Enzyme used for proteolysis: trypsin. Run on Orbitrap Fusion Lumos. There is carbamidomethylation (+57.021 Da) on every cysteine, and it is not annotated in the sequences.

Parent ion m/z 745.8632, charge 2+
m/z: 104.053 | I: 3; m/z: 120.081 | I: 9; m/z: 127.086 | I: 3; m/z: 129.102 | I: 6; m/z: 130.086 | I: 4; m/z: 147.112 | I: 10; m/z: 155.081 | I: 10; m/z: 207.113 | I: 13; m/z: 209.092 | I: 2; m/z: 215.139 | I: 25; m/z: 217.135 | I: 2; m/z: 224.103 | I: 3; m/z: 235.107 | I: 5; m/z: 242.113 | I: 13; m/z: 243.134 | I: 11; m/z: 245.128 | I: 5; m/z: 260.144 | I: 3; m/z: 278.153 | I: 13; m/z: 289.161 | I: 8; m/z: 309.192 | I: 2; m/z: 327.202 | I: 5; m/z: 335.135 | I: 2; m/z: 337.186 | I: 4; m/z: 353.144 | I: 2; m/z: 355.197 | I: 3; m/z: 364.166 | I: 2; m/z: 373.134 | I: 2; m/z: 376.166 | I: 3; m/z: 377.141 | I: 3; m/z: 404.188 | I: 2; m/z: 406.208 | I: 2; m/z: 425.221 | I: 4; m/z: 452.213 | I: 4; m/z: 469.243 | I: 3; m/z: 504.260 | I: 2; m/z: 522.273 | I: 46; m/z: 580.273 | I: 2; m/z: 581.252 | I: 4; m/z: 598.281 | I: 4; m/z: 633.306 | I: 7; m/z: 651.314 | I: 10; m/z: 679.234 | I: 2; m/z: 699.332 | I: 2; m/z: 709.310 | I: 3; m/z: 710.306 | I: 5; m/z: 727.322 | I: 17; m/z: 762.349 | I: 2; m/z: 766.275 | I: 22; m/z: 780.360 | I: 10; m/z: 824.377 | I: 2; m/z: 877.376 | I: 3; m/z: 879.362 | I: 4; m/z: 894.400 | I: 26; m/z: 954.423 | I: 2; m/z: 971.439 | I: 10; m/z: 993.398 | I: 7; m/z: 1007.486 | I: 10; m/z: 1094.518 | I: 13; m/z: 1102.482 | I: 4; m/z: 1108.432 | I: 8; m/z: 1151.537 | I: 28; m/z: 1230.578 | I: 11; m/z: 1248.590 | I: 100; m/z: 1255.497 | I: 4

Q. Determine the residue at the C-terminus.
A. Residue: lysine (K).

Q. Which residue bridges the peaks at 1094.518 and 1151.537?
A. The two peaks differ by 57.019; this matches glycine (G), residue mass 57.021.

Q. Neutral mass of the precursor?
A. That works out to 1489.712 Da: (m/z − 1.00728) × 2.

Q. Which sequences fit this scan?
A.
- IEPGSLNEEPFMK [0.99]

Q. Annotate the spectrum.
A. 104.053 (M immonium), 120.081 (F immonium), 127.086 (PG-CO internal), 129.102 (y1-H2O), 130.086 (y1-NH3), 147.112 (y1), 155.081 (PG internal), 215.139 (a2), 217.135 (PF-CO internal), 224.103 (PGS-H2O internal), 242.113 (PGS internal), 243.134 (b2), 245.128 (PF internal), 260.144 (y2-H2O), 278.153 (y2), 355.197 (PGSL internal), 373.134 (NEE internal), 376.166 (PFM internal), 425.221 (y3), 504.260 (y4-H2O), 522.273 (y4), 598.281 (PGSLNE internal), 633.306 (y5-H2O), 651.314 (y5), 762.349 (y6-H2O), 780.360 (y6), 877.376 (y7-NH3), 894.400 (y7), 1007.486 (y8), 1094.518 (y9), 1151.537 (y10), 1230.578 (y11-H2O), 1248.590 (y11)
Probable co-eluting peptide: SFFDNISCDDNR (2+), giving 235.107 (b2), 289.161 (y2), 404.188 (y3), 766.275 (y6), 879.362 (y7), 993.398 (y8), 1108.432 (y9), 1255.497 (y10)